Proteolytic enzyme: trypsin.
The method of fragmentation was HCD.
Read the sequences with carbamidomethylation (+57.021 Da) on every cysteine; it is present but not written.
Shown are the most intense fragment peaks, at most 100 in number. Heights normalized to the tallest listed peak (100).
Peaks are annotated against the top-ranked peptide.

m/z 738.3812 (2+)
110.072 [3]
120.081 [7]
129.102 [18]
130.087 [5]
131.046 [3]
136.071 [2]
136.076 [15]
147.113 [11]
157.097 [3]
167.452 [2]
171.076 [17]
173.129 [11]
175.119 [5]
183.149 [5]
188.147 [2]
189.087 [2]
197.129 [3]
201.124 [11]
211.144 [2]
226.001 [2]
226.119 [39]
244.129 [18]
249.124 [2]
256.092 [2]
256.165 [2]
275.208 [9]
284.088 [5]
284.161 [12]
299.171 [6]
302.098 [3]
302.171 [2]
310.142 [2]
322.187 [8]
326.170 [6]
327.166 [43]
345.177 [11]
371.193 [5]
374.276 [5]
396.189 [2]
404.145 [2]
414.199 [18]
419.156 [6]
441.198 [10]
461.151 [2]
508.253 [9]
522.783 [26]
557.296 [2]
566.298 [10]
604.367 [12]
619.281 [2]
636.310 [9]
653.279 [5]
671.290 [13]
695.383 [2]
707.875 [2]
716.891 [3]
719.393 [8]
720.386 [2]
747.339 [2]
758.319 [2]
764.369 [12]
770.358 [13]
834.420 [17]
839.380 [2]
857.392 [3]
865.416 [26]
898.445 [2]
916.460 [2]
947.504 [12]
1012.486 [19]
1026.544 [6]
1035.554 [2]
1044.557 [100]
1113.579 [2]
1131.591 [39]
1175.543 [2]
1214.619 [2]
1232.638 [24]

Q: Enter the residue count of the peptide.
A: Number of residues: 13.

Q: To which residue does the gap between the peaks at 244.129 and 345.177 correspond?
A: Spacing 101.048 -> threonine (T), residue mass 101.048.

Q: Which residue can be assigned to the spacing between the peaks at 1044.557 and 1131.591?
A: The gap amounts to 87.034; the matching residue is serine (S) at residue mass 87.032.

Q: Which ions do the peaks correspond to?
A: 147.113 (y1); 275.208 (y2); 374.276 (y3); 604.367 (y5); 719.393 (y6); 834.420 (y7); 947.504 (y8); 1044.557 (y9); 522.783 (y9²⁺); 1131.591 (y10); 566.298 (y10²⁺); 1232.638 (y11); 131.046 (b1); 244.129 (b2); 345.177 (b3); 129.102 (y1-H2O); 130.087 (y1-NH3); 1026.544 (y9-H2O); 1113.579 (y10-H2O); 557.296 (y10-H2O²⁺); 1214.619 (y11-H2O); 226.119 (b2-H2O); 327.166 (b3-H2O); 414.199 (b4-H2O); 171.076 (TS-H2O internal); 183.149 (PL-CO internal); 189.087 (TS internal); 211.144 (PL internal); 284.161 (LTS-H2O internal); 302.171 (LTS internal); 326.170 (PLD internal); 441.198 (PLDD internal); 461.151 (DDTE internal); 671.290 (PLDDTE internal)

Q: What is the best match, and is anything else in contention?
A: [Carbamyl]-SLTSPLDDTEVKK
Reliability: 90%

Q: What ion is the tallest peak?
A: Identity of m/z 1044.557: y9 - the last 9 residues (PLDDTEVKK), charge 1+.

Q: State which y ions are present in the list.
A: y1, y2, y3, y5, y6, y7, y8, y9, y10 and y11.

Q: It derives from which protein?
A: Vesicle-associated membrane protein-associated protein B (Vapb, Q9QY76), residues 156 to 168.

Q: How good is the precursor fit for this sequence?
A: Error in ppm: -2.5 (calculated m/z 738.3830).